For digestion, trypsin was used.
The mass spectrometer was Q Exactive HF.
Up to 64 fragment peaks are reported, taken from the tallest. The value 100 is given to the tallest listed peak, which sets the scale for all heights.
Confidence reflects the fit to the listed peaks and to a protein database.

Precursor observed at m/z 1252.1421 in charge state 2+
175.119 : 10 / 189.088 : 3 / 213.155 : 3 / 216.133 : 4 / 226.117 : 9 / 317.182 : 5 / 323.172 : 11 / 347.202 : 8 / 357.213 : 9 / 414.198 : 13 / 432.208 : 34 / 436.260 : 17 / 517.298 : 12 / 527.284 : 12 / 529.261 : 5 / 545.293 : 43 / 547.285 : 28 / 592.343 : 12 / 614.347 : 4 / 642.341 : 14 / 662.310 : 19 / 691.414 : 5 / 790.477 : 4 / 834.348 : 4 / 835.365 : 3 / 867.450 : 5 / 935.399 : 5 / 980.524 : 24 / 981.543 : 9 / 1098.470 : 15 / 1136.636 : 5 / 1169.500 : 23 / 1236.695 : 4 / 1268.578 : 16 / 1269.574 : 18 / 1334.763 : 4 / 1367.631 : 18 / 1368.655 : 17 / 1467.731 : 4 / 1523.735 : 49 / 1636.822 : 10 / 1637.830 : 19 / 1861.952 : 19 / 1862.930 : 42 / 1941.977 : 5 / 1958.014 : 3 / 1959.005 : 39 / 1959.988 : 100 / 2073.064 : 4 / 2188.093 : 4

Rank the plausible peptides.
TSKDLPPQIGVVVAYTGDDAETAR
How sure: high, 99%

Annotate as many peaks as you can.
175.119: y1
189.088: b2
216.133: int(SK)
226.117: int(PQ)
317.182: b3
323.172: int(PPQ)
347.202: y3
357.213: int(KDL)
414.198: b4-H2O
432.208: b4
517.298: a5
527.284: b5-H2O
545.293: b5
547.285: y5
592.343: int(PPQIGV)
614.347: a6
642.341: b6
662.310: y6
834.348: y8
867.450: b8
935.399: y9
980.524: b9
1098.470: y10
1136.636: b11
1169.500: y11
1268.578: y12
1269.574: y12 isotope
1334.763: b13
1367.631: y13
1523.735: y15
1636.822: y16
1637.830: y16 isotope
1861.952: y18
1941.977: y19-NH3
1959.005: y19

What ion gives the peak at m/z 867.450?
m/z 867.450 corresponds to b8, i.e. the first 8 residues (TSKDLPPQ), charge 1+.